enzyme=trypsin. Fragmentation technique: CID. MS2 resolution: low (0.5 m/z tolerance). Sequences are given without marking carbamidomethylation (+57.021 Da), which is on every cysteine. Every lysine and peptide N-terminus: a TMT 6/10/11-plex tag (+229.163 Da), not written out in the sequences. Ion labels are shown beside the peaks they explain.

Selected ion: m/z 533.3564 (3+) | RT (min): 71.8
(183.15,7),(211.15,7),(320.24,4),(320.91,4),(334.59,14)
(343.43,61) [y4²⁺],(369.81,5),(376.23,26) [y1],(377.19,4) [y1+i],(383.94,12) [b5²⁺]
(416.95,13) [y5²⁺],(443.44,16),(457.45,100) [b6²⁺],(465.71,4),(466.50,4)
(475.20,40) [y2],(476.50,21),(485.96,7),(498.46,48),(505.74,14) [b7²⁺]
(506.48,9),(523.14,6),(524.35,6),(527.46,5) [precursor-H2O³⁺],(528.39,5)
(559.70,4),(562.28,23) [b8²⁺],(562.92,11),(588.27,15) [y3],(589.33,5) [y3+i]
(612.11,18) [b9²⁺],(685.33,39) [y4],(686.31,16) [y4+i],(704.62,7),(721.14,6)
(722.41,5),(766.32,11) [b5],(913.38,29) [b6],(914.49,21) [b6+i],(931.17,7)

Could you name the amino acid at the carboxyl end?
It is lysine (K).

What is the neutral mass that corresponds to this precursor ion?
The value is 1597.047 Da, the product of (m/z − 1.00728) and 3.

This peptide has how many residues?
10 residues in total.

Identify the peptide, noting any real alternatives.
RGLPLFPLVK (confident, 99%)

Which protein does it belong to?
Insulin-degrading enzyme (Ide, Q9JHR7), residues 1000 to 1009.

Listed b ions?
b5, b6, b7, b8 and b9.

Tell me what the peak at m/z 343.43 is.
At m/z 343.43: y4²⁺, corresponding to the last 4 residues (PLVK), charge 2+.